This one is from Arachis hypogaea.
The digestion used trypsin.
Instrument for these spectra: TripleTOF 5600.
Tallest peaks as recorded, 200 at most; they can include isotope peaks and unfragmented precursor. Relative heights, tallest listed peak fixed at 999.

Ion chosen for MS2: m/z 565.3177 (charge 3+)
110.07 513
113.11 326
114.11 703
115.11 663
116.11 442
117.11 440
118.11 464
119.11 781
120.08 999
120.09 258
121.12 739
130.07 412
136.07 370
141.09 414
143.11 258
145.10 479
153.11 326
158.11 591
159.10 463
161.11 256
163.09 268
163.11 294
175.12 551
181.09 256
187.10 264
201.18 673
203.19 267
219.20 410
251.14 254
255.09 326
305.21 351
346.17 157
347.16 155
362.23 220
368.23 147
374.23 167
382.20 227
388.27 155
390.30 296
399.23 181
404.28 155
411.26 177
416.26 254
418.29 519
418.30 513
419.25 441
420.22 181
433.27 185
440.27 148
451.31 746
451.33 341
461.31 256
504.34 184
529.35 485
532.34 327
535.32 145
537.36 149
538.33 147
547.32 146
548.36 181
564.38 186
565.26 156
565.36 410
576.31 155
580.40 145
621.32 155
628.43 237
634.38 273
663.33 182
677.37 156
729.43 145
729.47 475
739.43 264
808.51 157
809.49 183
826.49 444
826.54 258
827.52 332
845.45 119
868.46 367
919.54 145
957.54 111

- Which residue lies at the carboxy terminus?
  That is arginine (R).

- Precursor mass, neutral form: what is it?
  1692.931 Da, calculated as (m/z − 1.00728) × 3.

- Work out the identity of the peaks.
  tag reporter at 113.11, tag reporter at 114.11, tag reporter at 115.11, tag reporter at 116.11, tag reporter at 117.11, tag reporter at 118.11, tag reporter at 119.11, tag reporter at 121.12, y(1) at 175.12, tag ion at 305.21, a(1) at 390.30, y(3)-NH3 at 399.23, int PTVL at 411.26, y(3) at 416.26, b(1) at 418.30, y(4) at 529.35, a(2) at 537.36, y(5) at 628.43, b(3)-H2O at 634.38, y(6) at 729.47, b(4) at 739.43, y(7)-H2O at 808.51, y(7)-NH3 at 809.49, y(7) at 826.49, b(5) at 868.46

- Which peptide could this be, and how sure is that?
  [iTRAQ8plex]-IFSSEPTVLQLR (high)